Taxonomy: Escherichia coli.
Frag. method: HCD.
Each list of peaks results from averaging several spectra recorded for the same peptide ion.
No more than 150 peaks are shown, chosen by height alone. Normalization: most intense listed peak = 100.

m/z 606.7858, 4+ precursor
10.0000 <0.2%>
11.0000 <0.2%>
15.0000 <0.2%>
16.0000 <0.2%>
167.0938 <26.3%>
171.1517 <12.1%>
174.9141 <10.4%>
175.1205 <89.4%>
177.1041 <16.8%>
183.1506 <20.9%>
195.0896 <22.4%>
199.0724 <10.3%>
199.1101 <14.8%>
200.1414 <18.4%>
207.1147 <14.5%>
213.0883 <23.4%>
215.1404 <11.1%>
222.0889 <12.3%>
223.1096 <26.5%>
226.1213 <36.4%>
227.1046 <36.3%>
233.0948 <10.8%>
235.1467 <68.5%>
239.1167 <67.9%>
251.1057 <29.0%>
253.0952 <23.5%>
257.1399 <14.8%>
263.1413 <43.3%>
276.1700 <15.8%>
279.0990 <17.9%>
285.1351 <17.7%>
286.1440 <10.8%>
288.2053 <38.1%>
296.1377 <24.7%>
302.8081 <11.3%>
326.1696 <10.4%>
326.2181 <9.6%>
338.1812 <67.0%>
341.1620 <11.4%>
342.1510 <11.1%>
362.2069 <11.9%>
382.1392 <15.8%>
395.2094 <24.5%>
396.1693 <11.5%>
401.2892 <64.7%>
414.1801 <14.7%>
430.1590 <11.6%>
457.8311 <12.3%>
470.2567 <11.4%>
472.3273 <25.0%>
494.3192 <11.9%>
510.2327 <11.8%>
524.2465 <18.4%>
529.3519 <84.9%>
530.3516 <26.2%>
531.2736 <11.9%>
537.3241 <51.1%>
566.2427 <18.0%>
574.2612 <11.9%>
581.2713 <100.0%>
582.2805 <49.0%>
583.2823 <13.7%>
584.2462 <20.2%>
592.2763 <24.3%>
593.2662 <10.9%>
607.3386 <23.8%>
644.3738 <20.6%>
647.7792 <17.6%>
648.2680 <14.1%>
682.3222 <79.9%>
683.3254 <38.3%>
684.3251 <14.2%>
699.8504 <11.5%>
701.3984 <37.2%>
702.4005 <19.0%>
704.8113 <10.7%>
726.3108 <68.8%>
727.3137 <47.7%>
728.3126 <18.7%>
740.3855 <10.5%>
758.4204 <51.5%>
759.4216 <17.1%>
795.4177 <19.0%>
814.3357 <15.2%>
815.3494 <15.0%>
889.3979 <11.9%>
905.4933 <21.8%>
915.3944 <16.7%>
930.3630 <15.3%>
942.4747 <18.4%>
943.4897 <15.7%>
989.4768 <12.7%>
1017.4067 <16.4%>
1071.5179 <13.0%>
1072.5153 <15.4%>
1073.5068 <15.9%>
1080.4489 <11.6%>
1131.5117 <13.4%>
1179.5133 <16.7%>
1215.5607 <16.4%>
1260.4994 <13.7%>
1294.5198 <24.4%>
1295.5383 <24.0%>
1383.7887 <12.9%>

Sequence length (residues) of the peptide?
Number of residues: 21.

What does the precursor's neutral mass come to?
It is 2423.114 Da, since (m/z − 1.00728) × 4 gives that value.

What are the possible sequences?
YDTEDYRHVDPQFGGDGALLR - 99%

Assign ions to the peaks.
175.1205 [y_1]; 251.1057 [a_2]; 279.0990 [b_2]; 288.2053 [y_2]; 401.2892 [y_3]; 472.3273 [y_4]; 529.3519 [y_5]; 530.3516 [y_5 13C]; 644.3738 [y_6]; 647.7792 [b_10²⁺]; 701.3984 [y_7]; 702.4005 [y_7 13C]; 758.4204 [y_8]; 759.4216 [y_8 13C]; 905.4933 [y_9]; 1073.5068 [y_19²⁺]; 1080.4489 [b_8]; 1179.5133 [b_9]; 1294.5198 [b_10]; 1295.5383 [b_10 13C]

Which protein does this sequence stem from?
Maltodextrin glucosidase (malZ, P21517), residues 211 to 231.

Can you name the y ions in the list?
y1, y2, y3, y4, y5, y6, y7, y8, y9 and y19.